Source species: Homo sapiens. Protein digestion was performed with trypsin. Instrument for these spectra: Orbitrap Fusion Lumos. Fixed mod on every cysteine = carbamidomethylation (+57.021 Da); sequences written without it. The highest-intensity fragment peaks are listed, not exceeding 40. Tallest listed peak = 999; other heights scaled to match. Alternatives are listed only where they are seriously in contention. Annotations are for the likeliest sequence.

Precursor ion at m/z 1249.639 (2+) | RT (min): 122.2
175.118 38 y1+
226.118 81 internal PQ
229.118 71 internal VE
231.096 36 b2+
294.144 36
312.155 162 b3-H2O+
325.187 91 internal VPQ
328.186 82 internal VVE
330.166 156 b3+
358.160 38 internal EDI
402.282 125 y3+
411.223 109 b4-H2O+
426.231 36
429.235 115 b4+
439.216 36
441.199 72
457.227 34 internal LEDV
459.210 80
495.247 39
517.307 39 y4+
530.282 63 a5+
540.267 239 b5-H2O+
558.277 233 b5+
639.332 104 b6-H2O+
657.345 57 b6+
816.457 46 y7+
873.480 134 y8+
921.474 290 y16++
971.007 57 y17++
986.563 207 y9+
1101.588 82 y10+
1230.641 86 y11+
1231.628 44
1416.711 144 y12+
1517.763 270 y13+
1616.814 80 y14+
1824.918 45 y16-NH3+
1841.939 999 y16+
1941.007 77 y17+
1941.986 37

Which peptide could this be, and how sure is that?
ETVVEVPQVTWEDIGGLEDVKR, 0.99